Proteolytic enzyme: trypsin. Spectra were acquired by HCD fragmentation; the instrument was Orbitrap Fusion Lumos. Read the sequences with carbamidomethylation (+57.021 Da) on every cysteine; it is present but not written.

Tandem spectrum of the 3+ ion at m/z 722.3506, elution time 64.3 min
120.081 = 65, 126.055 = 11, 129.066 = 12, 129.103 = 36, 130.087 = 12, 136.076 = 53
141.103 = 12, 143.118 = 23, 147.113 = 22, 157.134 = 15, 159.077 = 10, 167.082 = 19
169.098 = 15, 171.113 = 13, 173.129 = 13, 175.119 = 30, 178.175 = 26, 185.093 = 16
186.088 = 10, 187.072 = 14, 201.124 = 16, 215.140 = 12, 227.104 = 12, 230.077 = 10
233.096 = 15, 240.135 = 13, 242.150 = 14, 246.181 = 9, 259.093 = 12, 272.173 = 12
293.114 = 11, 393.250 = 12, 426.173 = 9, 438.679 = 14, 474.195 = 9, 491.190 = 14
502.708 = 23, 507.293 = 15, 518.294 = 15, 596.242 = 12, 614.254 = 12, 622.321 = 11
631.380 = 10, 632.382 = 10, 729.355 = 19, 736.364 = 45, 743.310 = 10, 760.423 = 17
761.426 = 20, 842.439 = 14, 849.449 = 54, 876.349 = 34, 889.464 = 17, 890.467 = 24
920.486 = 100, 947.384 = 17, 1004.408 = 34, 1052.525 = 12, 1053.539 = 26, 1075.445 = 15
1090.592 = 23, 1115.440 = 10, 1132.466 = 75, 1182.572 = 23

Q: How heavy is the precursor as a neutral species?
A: 2164.030 Da [(m/z − 1.00728) × 3].

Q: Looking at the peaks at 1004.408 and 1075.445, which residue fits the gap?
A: Difference 71.037, in line with alanine (A) (residue mass 71.037).

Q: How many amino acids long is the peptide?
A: It has 21 residues.

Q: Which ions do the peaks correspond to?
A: y1 +K (147.113); y2 +V (246.181); y3 +F (393.250); y4 +N (507.293); y5 +D (622.321); y6 +N (736.364); y7 +L (849.449); y8 +A (920.486); y10 +GI (1090.592); b4 (426.173); b6 +ST (614.254); b8 +FD (876.349); b8++ (438.679); b9 +A (947.384); b9++ (474.195); b10 +G (1004.408); b10++ (502.708); b11 +A (1075.445); b12 +G (1132.466); y1-H2O (129.103); y1-NH3 (130.087); b6-H2O (596.242); b7-H2O (743.310); b12-NH3 (1115.440); internal-AG (129.066); internal-GI-CO (143.118); internal-DA-CO (159.077); internal-GI (171.113); internal-GAG (186.088); internal-DA (187.072); internal-ND (230.077); internal-AGI (242.150); internal-NDNF (491.190); immonium F (120.081)

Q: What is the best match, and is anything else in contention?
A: NSHSSTFDAGAGIALNDNFVK
Confidence in the match: secure